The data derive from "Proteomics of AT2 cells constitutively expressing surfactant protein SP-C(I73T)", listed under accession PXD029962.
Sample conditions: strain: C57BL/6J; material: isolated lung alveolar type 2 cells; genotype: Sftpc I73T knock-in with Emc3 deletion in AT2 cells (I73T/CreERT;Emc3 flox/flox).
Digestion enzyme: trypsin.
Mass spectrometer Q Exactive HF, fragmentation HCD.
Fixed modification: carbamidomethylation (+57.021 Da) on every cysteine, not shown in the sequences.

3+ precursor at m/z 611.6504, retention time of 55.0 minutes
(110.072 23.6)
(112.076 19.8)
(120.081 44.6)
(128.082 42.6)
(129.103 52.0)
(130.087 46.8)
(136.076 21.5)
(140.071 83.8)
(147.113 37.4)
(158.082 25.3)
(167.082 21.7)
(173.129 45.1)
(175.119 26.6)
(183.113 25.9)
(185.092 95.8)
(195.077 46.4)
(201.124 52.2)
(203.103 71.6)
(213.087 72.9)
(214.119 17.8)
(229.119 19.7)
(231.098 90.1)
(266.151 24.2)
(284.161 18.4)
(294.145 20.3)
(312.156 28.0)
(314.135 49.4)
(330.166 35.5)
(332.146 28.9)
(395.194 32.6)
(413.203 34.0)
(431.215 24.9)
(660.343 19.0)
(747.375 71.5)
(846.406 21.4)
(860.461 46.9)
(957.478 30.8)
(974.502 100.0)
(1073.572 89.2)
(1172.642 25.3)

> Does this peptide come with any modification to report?
No.

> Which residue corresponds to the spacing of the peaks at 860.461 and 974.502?
Observed 114.041, residue mass 114.043, matched to asparagine (N).

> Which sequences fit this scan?
ETVTTEVVNLSNRNEK (near certain)

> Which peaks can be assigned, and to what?
y1-H2O+	129.103
y1-NH3+	130.087
y1+	147.113
internal TV-CO	173.129
internal TV-H2O	183.113
internal TV	201.124
a2+	203.103
b2-H2O+	213.087
internal VN	214.119
internal EV	229.119
b2+	231.098
b3-H2O+	312.156
internal TTE-H2O	314.135
b3+	330.166
internal TTE	332.146
b4-H2O+	413.203
b4+	431.215
y5+	660.343
y6+	747.375
y7+	860.461
y8-NH3+	957.478
y8+	974.502
y9+	1073.572
y10+	1172.642

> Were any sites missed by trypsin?
Uncut after R13; total 1.

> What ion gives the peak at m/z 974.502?
Assignment for m/z 974.502: y8+, i.e. the last 8 residues (NLSNRNEK), charge 1+.

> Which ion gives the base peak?
Peak at m/z 974.502, assigned y8+: the last 8 residues (NLSNRNEK), charge 1+.

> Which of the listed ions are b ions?
b2, b3 and b4.